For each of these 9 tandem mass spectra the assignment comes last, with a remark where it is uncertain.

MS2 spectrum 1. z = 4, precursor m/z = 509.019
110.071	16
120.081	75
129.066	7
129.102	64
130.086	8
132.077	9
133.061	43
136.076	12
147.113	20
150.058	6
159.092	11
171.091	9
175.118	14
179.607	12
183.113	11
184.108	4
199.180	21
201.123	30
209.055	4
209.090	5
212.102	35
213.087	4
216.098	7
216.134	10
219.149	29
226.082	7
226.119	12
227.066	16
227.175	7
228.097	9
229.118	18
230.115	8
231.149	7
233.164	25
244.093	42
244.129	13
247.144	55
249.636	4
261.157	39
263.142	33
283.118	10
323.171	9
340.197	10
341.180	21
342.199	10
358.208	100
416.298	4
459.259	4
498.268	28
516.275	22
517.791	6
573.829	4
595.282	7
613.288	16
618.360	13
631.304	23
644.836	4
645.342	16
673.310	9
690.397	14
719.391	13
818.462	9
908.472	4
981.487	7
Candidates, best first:
  DQSKVDKFLIDLDGTPNK (confidence 0.99)
Peak identities: 120.081 (Imm-F) | 129.102 (y(1)-H2O) | 130.086 (y(1)-NH3) | 147.113 (y(1)) | 179.607 (y(3) 2+) | 184.108 (int(PN-CO)) | 199.180 (int(LI-CO)) | 201.123 (int(ID-CO)) | 212.102 (int(PN)) | 216.098 (a(2)) | 216.134 (int(SK)) | 226.082 (b(2)-H2O) | 227.066 (b(2)-NH3) | 227.175 (int(LI)) | 229.118 (int(ID)) | 230.115 (b(4) 2+) | 244.093 (b(2)) | 244.129 (y(2)-NH3) | 249.636 (y(5)-H2O 2+) | 261.157 (y(2)) | 340.197 (y(3)-H2O) | 341.180 (y(3)-NH3) | 358.208 (y(3)) | 459.259 (y(4)) | 498.268 (y(5)-H2O) | 516.275 (y(5)) | 613.288 (y(6)-H2O) | 631.304 (y(6)) | 645.342 (b(11) 2+) | 673.310 (b(6))

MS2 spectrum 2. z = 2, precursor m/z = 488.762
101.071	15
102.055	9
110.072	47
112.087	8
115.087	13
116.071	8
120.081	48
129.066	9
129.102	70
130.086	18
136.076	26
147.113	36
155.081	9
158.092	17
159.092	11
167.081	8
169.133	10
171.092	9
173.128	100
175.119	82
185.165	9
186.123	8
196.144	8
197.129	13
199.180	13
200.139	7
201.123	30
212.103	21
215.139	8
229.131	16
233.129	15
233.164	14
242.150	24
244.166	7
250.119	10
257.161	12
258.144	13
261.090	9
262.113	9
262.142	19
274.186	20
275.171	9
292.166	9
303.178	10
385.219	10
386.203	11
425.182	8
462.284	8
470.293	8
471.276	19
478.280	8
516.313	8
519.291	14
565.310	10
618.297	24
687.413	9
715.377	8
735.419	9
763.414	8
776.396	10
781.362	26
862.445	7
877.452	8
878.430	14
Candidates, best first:
  SLEMLQQK (confidence 0.98)
Peak identities: 101.071 (Imm-Q) | 102.055 (Imm-E) | 129.102 (y(1)-H2O) | 130.086 (y(1)-NH3) | 147.113 (y(1)) | 173.128 (a(2)) | 201.123 (b(2)) | 257.161 (y(2)-H2O) | 258.144 (y(2)-NH3) | 275.171 (y(2)) | 385.219 (y(3)-H2O) | 386.203 (y(3)-NH3) | 516.313 (y(4)) | 776.396 (y(6))

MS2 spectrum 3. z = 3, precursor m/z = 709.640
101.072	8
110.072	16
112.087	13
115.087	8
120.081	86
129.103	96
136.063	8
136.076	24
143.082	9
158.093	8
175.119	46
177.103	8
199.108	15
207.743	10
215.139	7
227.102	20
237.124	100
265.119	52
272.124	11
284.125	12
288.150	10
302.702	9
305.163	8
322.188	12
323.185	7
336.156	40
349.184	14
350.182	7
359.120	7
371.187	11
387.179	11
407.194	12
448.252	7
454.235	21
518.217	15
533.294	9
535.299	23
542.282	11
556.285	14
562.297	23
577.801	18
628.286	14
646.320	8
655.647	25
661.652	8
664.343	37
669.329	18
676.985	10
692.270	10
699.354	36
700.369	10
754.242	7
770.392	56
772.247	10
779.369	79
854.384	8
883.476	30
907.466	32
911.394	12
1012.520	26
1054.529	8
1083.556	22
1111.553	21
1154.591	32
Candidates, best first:
  RMT(ph)M(ox)SSPEGFKDENVFR (confidence 0.55)
  RMTM(ox)SS(ph)PEGFKDENVFR (confidence 0.25)
  RMTM(ox)S(ph)SPEGFKDENVFR (confidence 0.15)
The peaks do not settle the modification site.
Peak identities (best match): 112.087 (Imm-R-NH3) | 120.081 (Imm-F) | 136.063 (b(2)-NH3 2+) | 158.093 (y(1)-NH3) | 175.119 (y(1)) | 272.124 (int(SSP)) | 284.125 (int(PEG)) | 288.150 (b(2)) | 305.163 (y(2)-NH3) | 322.188 (y(2)) | 359.120 (int(DEN)) | 371.187 (b(3)-H3PO4) | 454.235 (y(7) 2+) | 518.217 (b(4)-H3PO4) | 535.299 (y(4)) | 556.285 (y(9) 2+) | 664.343 (y(5)) | 669.329 (y(11) 2+) | 676.985 (p-H3PO4 3+) | 772.247 (b(6)-H2O) | 779.369 (y(6)) | 854.384 (b(15)-H3PO4 2+) | 907.466 (y(7)) | 1054.529 (y(8)) | 1111.553 (y(9))

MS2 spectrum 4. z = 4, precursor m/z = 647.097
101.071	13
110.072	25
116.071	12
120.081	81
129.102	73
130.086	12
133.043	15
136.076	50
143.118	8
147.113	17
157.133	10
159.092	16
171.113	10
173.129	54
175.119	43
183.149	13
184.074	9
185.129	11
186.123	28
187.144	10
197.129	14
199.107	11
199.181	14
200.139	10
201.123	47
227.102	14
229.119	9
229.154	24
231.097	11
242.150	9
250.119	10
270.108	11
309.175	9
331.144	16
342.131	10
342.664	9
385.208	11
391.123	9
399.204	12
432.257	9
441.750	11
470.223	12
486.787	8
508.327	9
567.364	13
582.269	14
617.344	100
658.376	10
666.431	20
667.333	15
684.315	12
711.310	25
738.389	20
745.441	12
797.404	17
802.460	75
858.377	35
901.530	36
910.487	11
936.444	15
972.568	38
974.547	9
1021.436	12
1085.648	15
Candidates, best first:
  ISPEDKVDILC(cam)TELAVGKPITMR (confidence 0.99)
Peak identities: 133.043 (Imm-C(cam)) | 173.129 (a(2)) | 175.119 (y(1)) | 201.123 (b(2)) | 309.175 (y(5) 2+) | 342.131 (int(PED)) | 385.208 (b(7) 2+) | 470.223 (int(PEDK)) | 486.787 (y(9) 2+) | 617.344 (y(5)) | 658.376 (y(12) 2+) | 684.315 (int(PEDKVD)) | 738.389 (y(13) 2+) | 745.441 (y(6)) | 802.460 (y(7)) | 901.530 (y(8)) | 972.568 (y(9)) | 1085.648 (y(10))

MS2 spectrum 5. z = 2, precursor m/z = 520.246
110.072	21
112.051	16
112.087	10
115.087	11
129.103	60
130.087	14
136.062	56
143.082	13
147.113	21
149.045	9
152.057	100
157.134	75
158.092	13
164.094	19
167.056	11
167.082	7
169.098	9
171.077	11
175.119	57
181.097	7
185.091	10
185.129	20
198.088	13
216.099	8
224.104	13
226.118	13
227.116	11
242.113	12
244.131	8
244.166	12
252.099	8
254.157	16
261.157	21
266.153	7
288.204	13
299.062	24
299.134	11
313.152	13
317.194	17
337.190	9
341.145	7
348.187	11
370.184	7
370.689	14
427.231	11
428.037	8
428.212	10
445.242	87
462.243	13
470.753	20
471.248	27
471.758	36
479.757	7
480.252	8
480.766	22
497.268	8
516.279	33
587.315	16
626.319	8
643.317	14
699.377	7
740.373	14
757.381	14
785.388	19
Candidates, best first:
  ALS(ph)TAAPSNK (confidence 0.80)
  ALST(ph)AAPSNK (confidence 0.15)
The peaks do not settle the modification site.
Peak identities (best match): 129.103 (y(1)-H2O) | 130.087 (y(1)-NH3) | 147.113 (y(1)) | 157.134 (a(2)) | 185.129 (b(2)) | 244.131 (y(2)-NH3) | 261.157 (y(2)) | 299.134 (int(PSN)) | 348.187 (y(3)) | 427.231 (y(4)-H2O) | 428.212 (y(4)-NH3) | 445.242 (y(4)) | 497.268 (b(6)-H3PO4) | 516.279 (y(5)) | 587.315 (y(6)) | 757.381 (y(8)-H3PO4)

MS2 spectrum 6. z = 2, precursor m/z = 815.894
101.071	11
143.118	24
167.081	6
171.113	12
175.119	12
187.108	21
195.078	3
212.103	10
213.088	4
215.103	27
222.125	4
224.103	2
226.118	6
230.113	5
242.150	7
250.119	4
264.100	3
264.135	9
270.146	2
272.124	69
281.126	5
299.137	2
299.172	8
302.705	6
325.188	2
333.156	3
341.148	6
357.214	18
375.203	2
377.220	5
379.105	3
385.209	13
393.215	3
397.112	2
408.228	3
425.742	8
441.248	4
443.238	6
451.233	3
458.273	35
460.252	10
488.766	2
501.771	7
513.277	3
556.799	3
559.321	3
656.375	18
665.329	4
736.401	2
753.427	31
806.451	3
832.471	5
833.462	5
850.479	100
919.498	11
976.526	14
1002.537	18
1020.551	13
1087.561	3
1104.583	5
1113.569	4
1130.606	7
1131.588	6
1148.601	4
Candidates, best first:
  DVGIQTS(ph)PPPTPSVR (confidence 0.98)
Peak identities: 101.071 (Imm-Q) | 143.118 (int(GI-CO)) | 171.113 (int(GI)) | 175.119 (y(1)) | 187.108 (a(2)) | 212.103 (int(QT-H2O)) | 215.103 (b(2)) | 230.113 (int(QT)) | 242.150 (int(IQ)) | 272.124 (b(3)) | 299.172 (int(GIQ)) | 357.214 (a(4)) | 377.220 (y(7) 2+) | 379.105 (int(QTS(ph)-H2O)) | 385.209 (b(4)) | 393.215 (int(PPPT)) | 397.112 (int(QTS(ph))) | 425.742 (y(8) 2+) | 441.248 (y(4)-NH3) | 458.273 (y(4)) | 460.252 (y(9)-H3PO4 2+) | 559.321 (y(5)) | 656.375 (y(6)) | 736.401 (y(7)-NH3) | 753.427 (y(7)) | 832.471 (y(8)-H2O) | 850.479 (y(8)) | 919.498 (y(9)-H3PO4) | 1020.551 (y(10)-H3PO4) | 1148.601 (y(11)-H3PO4)

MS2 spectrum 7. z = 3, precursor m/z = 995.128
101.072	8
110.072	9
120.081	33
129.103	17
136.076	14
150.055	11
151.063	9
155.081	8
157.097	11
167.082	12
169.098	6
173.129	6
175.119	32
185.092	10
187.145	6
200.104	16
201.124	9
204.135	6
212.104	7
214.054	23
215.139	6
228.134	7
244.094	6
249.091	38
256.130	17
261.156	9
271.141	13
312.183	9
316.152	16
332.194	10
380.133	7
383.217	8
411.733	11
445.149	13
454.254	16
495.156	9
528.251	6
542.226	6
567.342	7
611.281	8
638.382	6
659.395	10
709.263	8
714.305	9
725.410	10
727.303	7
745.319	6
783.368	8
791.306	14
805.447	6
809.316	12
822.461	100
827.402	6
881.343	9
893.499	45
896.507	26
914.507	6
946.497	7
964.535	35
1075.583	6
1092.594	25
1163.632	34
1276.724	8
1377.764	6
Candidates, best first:
  TM(ox)MDGGSLPS(ph)PTYTATIAQAAPSAIAAHR (confidence 0.65)
  TM(ox)MDGGSLPSPTYT(ph)ATIAQAAPSAIAAHR (confidence 0.10)
  TM(ox)MDGGSLPSPT(ph)YTATIAQAAPSAIAAHR (confidence 0.10)
  TM(ox)MDGGS(ph)LPSPTYTATIAQAAPSAIAAHR (confidence 0.05)
The peaks do not settle the modification site.
Peak identities (best match): 101.072 (Imm-Q) | 110.072 (Imm-H) | 136.076 (Imm-Y) | 169.098 (int(AP)) | 173.129 (int(SL-CO)) | 175.119 (y(1)) | 185.092 (b(2)-CH4SO) | 187.145 (int(TI-CO)) | 200.104 (int(AQ)) | 201.124 (int(SL)) | 215.139 (int(TI)) | 249.091 (b(2)) | 256.130 (int(APS)) | 271.141 (int(AQA)) | 312.183 (y(2)) | 380.133 (b(3)) | 383.217 (y(3)) | 411.733 (y(8) 2+) | 454.254 (y(4)) | 495.156 (b(4)) | 567.342 (y(5)) | 638.382 (y(6)) | 725.410 (y(7)) | 745.319 (b(8)-CH4SO) | 791.306 (b(8)-H2O) | 809.316 (b(8)) | 822.461 (y(8)) | 893.499 (y(9)) | 964.535 (y(10)) | 1075.583 (y(11)-NH3) | 1092.594 (y(11)) | 1163.632 (y(12)) | 1276.724 (y(13)) | 1377.764 (y(14))

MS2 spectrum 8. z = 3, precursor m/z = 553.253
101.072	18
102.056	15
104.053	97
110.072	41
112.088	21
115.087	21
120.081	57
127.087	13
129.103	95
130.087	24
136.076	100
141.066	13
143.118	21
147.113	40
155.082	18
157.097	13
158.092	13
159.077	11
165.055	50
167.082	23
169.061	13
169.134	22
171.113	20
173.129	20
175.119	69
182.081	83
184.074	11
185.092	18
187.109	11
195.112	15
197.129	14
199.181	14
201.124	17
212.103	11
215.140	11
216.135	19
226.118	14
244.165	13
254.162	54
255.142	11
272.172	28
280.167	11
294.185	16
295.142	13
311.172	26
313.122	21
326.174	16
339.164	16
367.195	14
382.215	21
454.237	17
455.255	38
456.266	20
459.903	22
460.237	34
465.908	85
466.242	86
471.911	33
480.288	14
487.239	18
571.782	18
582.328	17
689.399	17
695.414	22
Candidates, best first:
  QPYQLTEDY(ph)PVPK (confidence 0.25)
  QPYQLT(ph)EDYPVPK (confidence 0.10)
  QPY(ph)QLTEDYPVPK (confidence 0.05)
  other (confidence 0.60)
The peaks do not settle the modification site.
Peak identities (best match): 101.072 (a(1)) | 102.056 (Imm-E) | 129.103 (y(1)-H2O) | 130.087 (y(1)-NH3) | 136.076 (Imm-Y) | 147.113 (y(1)) | 226.118 (b(2)) | 244.165 (y(2))

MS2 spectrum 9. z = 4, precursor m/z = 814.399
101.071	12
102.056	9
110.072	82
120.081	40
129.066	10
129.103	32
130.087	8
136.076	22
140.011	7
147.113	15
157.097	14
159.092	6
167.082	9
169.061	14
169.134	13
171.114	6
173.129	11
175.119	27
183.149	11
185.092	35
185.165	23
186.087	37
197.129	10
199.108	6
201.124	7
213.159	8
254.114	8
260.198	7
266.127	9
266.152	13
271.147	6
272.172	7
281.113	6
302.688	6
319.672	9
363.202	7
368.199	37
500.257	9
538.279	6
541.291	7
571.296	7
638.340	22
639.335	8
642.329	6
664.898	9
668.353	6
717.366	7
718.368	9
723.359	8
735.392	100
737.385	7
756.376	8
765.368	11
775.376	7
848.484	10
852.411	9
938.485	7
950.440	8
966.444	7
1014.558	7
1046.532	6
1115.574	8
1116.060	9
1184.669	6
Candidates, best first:
  SPS(ph)PVDNLDVTELQHQHSTQIIPPHTQR (confidence 0.45)
  S(ph)PSPVDNLDVTELQHQHSTQIIPPHTQR (confidence 0.20)
  SPSPVDNLDVTELQHQHS(ph)TQIIPPHTQR (confidence 0.10)
  SPSPVDNLDVT(ph)ELQHQHSTQIIPPHTQR (confidence 0.05)
  other (confidence 0.20)
The peaks do not settle the modification site.
Peak identities (best match): 101.071 (Imm-Q) | 102.056 (Imm-E) | 110.072 (Imm-H) | 157.097 (a(2)) | 167.082 (b(2)-H2O) | 169.134 (int(PV-CO)) | 173.129 (int(VT-CO)) | 175.119 (y(1)) | 185.092 (b(2)) | 197.129 (int(PV)) | 201.124 (int(VT)) | 254.114 (b(3)-H3PO4) | 266.127 (int(QH)) | 271.147 (y(4) 2+) | 319.672 (y(5) 2+) | 368.199 (y(6) 2+) | 541.291 (y(4)) | 638.340 (y(5)) | 718.368 (y(6)-NH3) | 735.392 (y(6)) | 848.484 (y(7))

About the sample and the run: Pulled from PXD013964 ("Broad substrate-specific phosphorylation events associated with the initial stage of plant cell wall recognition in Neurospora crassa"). Sample species: Neurospora crassa. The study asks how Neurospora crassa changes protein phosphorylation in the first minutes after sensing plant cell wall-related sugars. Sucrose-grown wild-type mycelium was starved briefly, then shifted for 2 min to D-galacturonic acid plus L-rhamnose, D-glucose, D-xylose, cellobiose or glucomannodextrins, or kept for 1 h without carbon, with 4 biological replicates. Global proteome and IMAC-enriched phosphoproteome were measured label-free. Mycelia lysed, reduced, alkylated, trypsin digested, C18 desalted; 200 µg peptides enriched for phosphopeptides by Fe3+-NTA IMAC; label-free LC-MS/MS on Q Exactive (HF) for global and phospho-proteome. Digestion protease: trypsin.